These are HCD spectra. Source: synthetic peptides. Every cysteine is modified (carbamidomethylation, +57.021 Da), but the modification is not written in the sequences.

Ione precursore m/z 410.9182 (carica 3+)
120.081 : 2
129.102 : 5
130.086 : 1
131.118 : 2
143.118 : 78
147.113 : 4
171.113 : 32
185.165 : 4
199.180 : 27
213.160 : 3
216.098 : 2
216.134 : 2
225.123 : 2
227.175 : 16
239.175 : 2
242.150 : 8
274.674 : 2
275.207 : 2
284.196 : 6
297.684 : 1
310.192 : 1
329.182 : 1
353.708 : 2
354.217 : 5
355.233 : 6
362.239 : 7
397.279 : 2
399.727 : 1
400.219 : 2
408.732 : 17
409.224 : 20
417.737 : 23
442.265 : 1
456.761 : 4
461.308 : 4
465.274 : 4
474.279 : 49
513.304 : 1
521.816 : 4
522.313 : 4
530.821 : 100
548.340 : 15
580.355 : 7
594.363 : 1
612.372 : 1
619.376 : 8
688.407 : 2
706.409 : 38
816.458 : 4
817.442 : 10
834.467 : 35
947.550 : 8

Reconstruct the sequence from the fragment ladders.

In neutral form, the 3+ precursor at m/z 410.9182 has a mass of 1229.733 Da.

For the y series, read from the C-terminus and start from water plus a proton (19.018):
y1 147.113: +128.095 = K
y2 275.207: +128.094 = K
y3 362.239: +87.032 = S
y4 461.308: +99.069 = V
y5 548.340: +87.032 = S
y6 619.376: +71.036 = A
y7 706.409: +87.033 = S
y8 834.467: +128.058 = Q
y9 947.550: +113.083 = L/I
Gap between the last y ion and the whole peptide (MH+): 283.19 = residues not identified by this step

b series | from N-terminus | start H+ (1.007):
b2 171.113: +170.106 = possibly A + V, or G + L/I
b3 284.196: +113.083 = L/I
b4 397.279: +113.083 = L/I
b6 612.372: +215.093 = possibly N + T, or Q + S

These steps get as far as [170.106 Da]LLQSASVSKK, leaving the gaps open. Read L as L or I.

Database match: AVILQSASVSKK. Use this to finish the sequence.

Gap 170.106 -> AV (170.106)
Whole peptide: calculated 1229.734 Da, measured 1229.733.

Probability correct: 99%
Annotation:
129.102: y1-H2O
130.086: y1-NH3
143.118: a2
147.113: y1
171.113: b2
185.165: int VI-CO
199.180: int IL-CO
213.160: int VI
216.098: int QS
216.134: int SK
227.175: int IL
242.150: int LQ
274.674: y5^2
275.207: y2
284.196: b3
310.192: y6^2
329.182: int LQS
353.708: y7^2
354.217: y10^3
355.233: int ILQ
362.239: y3
397.279: b4
400.219: int LQSA
408.732: y8-H2O^2
409.224: y8-NH3^2
417.737: y8^2
442.265: int ILQS
461.308: y4
465.274: y9-H2O^2
474.279: y9^2
521.816: y10-H2O^2
522.313: y10-NH3^2
530.821: y10^2
548.340: y5
580.355: y11^2
594.363: b6-H2O
612.372: b6
619.376: y6
706.409: y7
816.458: y8-H2O
817.442: y8-NH3
834.467: y8
947.550: y9